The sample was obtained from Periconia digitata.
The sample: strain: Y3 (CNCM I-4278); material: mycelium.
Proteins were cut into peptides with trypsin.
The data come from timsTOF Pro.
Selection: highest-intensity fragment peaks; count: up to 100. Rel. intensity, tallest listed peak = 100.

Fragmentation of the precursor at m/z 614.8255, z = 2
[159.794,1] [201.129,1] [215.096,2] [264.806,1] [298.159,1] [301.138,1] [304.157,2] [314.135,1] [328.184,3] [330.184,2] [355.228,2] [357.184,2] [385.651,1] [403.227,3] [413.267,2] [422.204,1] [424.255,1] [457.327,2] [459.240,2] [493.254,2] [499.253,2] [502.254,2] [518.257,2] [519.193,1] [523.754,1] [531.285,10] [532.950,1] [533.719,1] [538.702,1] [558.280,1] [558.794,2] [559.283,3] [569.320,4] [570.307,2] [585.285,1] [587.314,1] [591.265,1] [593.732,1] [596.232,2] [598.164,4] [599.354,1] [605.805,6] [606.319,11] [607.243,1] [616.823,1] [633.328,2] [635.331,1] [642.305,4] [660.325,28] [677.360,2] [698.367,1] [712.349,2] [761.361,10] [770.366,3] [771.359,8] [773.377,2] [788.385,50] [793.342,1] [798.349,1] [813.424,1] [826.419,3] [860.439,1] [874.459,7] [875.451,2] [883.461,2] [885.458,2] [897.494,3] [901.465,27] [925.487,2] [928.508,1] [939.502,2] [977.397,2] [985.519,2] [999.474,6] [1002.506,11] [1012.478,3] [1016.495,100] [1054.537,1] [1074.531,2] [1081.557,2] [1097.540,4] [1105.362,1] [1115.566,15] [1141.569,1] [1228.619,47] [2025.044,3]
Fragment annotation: 304.157 = y2, 403.227 = y3, 531.285 = y4, 660.325 = y5, 788.385 = y6, 901.465 = y7, 1016.495 = y8, 1115.566 = y9, 558.280 = y9++, 328.184 = b3, 569.320 = b5, 698.367 = b6, 826.419 = b7, 925.487 = b8, 1054.537 = b9, 642.305 = y5-H2O, 770.366 = y6-H2O, 771.359 = y6-NH3, 883.461 = y7-H2O, 999.474 = y8-NH3, 1097.540 = y9-H2O, 897.494 = a8, 606.319 = precursor-NH3++
Hits: {"LVDLQEQVER": 0.99}
Modifications: none; Precursor mass error: -7.7 ppm; Matched intensity: 62%; Backbone bonds with an ion: 9 of 9; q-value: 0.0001; Source protein: Myosin-2 (PDIGIT_LOCUS6387, A0A9W4XIM7); Location: 1063-1072; Taxon: Periconia digitata; Termini: one end was not made by the enzyme; Residues whose order the peaks leave open: none